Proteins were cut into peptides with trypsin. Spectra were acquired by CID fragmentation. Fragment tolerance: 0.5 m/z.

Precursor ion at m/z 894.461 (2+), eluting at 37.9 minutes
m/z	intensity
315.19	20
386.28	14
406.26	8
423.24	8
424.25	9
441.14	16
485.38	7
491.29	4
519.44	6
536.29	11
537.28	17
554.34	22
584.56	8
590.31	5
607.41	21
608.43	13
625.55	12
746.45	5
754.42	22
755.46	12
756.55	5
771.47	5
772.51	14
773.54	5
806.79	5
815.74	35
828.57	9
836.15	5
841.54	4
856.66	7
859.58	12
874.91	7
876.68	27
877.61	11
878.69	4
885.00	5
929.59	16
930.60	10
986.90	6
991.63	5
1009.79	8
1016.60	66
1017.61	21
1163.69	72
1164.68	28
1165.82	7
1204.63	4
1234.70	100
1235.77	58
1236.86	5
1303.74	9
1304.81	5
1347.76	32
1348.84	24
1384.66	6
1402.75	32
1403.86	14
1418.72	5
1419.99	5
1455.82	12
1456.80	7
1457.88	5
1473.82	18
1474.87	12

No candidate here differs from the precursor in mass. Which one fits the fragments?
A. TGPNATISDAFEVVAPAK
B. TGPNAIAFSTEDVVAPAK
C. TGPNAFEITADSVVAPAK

B, sequence TGPNAIAFSTEDVVAPAK.

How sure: very strong
Ions assigned:
  315.19 y3
  386.28 y4
  485.38 y5
  584.56 y6
  828.57 y8
  929.59 y9
  1016.60 y10
  1163.69 y11
  1234.70 y12
  1347.76 y13
  1418.72 y14
  815.74 y16 2+
  441.14 b5
  554.34 b6
  625.55 b7
  772.51 b8
  859.58 b9
  1204.63 b12
  1303.74 b13
  1402.75 b14
  1473.82 b15
  423.24 b5-H2O
  424.25 b5-NH3
  536.29 b6-H2O
  537.28 b6-NH3
  607.41 b7-H2O
  754.42 b8-H2O
  841.54 b9-H2O
  1384.66 b14-H2O
  1455.82 b15-H2O
  773.54 b8 13C
  930.60 y9 13C
  1017.61 y10 13C
  1164.68 y11 13C
  1235.77 y12 13C
  1304.81 b13 13C
  1348.84 y13 13C
  1403.86 b14 13C
  1474.87 b15 13C